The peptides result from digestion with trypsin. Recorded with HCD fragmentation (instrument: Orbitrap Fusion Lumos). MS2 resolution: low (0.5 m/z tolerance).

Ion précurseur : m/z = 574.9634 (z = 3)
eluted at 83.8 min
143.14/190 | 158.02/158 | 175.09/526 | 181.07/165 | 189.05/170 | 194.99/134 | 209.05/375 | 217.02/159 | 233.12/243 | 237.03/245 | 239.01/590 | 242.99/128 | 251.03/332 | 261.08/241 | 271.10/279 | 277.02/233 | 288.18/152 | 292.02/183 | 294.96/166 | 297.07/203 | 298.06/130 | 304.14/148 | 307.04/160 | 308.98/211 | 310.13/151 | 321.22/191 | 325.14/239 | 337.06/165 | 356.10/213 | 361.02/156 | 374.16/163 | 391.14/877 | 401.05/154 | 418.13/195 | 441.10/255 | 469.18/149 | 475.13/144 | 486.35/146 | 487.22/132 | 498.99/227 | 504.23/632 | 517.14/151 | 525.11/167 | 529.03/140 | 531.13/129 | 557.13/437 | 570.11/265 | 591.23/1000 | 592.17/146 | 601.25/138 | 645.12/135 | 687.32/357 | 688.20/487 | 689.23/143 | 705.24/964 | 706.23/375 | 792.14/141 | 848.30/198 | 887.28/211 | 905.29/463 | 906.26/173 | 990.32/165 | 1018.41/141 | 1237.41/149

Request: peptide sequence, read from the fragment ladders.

Converting the precursor at m/z 574.9634 (3+) to neutral mass gives 1721.868 Da.

The y series is read from the C-terminus and starts from water plus a proton (19.018):
y1 175.09: +156.07 = R
y2 288.18: +113.09 = L/I
y3 391.14: +102.96 = C
y4 504.23: +113.09 = L/I
y5 591.23: +87.00 = S
y6 705.24: +114.01 = N
y? 990.32: +285.08 = a gap that may be E + R, or V + W (this step gives no order)
Step from the final y ion to the whole peptide (MH+): 732.56 = a stretch that the mass alone does not identify

b series, reading in from the N-terminus, initial value a proton (1.007):
b2 261.08: +260.07 = a gap that may be E + M, or F + L/I, or L/I + M(+15.99), or P + Y (this step gives no order)
b4 469.18: +208.10 = a gap that may be A + H (this step gives no order)
b5 570.11: +100.93 = T
b7 848.30: +278.19 = a gap that may be D + Y, or F + M, or M + M(+15.99) (this step gives no order)
b8 905.29: +56.99 = G
b9 1018.41: +113.12 = L/I

Between the cleavages of b 570.11 and y 990.32, by the precursor mass: 163.45 = Y
Between the cleavages of b 848.30 and y 990.32, by the precursor mass: 114.74 = D

Reading, N- to C-terminus: {260.07}{208.10}TYDGLNSLCLR (unresolved stretches are given as masses). L is written for L/I.

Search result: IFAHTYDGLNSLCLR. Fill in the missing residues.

IF accounts for the 260.07 gap (calc. 260.152).
AH accounts for the 208.10 gap (calc. 208.096).
Peptide mass: 1721.856 Da (calculated).

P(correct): 0.99
Matched peaks:
591.23 → y5
705.24 → y6
391.14 → y3
504.23 → y4
175.09 → y1
905.29 → b8
706.23 → y6+i
687.32 → y6-18 or y12-18^2
271.10 → y2-17
570.11 → b5
233.12 → a2
261.08 → b2
887.28 → b8-18
848.30 → b7
906.26 → b8+i
990.32 → y9
158.02 → y1-17
288.18 → y2
469.18 → b4
304.14 → a3
592.17 → y5+i
1018.41 → b9
601.25 → b11-18^2
242.99 → b2-18